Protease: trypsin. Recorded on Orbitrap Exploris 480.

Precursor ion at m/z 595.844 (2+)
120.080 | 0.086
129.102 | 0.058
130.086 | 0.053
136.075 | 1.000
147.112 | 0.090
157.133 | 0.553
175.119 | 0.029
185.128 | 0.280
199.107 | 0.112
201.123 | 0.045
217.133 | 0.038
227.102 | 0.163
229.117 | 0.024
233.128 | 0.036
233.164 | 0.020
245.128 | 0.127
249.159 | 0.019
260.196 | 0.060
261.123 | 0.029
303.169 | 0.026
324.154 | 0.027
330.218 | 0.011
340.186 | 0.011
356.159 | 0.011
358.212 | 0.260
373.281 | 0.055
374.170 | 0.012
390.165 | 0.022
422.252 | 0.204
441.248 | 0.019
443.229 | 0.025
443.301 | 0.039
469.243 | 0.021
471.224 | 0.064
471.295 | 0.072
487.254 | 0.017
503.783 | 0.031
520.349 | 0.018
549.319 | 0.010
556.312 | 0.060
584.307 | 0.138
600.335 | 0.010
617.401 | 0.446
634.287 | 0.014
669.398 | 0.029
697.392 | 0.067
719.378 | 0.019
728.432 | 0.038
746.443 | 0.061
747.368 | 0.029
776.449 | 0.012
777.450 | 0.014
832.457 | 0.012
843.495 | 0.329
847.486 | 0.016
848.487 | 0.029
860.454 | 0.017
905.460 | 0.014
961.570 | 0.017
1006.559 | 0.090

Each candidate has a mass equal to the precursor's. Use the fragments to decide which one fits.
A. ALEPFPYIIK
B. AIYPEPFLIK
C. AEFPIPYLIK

Select B (AIYPEPFLIK).

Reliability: confident, 99%
Explained peaks:
ion	m/z
y1 +K	147.11
y2 +I	260.20
y3 +L	373.28
y4 +F	520.35
y5 +P	617.40
y6 +E	746.44
y7 +P	843.50
y7 2+	422.25
y8 +Y	1006.56
y8 2+	503.78
b2 +AI	185.13
y1-H2O	129.10
y1-NH3	130.09
y6-H2O	728.43
a2	157.13
int(PE-CO)	199.11
int(PF-CO)	217.13
int(PE)	227.10
int(YP-CO)	233.13
int(PF)	245.13
int(YP)	261.12
int(PEP)	324.15
int(EPF-H2O)	356.16
int(PFL)	358.21
int(EPF)	374.17
int(YPE)	390.17
int(PEPF)	471.22
int(PFLI)	471.30
int(EPFL)	487.25
int(PEPFL)	584.31
int(PEPFLI)	697.39
F immonium	120.08
Y immonium	136.08